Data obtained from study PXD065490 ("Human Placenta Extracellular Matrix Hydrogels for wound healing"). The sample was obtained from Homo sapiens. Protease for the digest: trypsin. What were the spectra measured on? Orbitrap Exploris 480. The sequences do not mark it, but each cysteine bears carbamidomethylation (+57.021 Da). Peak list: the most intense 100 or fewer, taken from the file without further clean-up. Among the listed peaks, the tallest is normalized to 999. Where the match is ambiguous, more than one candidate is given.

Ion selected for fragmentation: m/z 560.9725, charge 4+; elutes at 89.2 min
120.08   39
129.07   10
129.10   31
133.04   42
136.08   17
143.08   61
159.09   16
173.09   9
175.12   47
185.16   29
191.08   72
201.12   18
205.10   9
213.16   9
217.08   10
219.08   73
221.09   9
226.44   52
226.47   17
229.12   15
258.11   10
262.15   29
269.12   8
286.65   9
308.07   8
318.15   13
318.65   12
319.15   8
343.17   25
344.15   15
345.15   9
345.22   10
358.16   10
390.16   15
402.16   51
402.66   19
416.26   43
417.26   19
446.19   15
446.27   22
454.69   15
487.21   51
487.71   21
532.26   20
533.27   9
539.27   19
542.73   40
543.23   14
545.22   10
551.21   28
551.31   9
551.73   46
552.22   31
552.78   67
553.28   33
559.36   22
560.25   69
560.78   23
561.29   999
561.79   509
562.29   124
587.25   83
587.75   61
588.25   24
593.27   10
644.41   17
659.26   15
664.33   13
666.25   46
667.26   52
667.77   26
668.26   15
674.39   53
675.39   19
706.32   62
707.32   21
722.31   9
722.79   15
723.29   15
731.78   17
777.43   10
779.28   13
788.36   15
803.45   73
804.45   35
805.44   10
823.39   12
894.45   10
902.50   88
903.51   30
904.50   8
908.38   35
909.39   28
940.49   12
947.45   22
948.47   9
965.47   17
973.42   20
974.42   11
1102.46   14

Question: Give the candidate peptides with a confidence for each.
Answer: M(ox)CKDLDECAEGLHDCESR, 0.99

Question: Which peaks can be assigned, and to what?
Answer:
587.25 y10++
587.75 y10++ isotope
667.26 y11++
487.21 y8++
402.16 y6++
175.12 y1
666.25 y5
551.73 y9++
133.04 imm C(cam)
542.73 y9-H2O++
262.15 y2
667.77 y11++ isotope
588.25 y10++ 2nd isotope
487.71 y8++ isotope
973.42 y8
402.66 y6++ isotope
731.78 y12++
723.29 y12-H2O++ isotope
390.16 b6++
722.79 y12-H2O++
454.69 b7++
344.15 int. DLD
543.23 y9-H2O++ isotope
1102.46 y9
974.42 y8 isotope
258.11 int. AEG
358.16 int. LDE
308.07 b2

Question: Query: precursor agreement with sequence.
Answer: The m/z calculates to 560.9723, so the error is +0.3 ppm.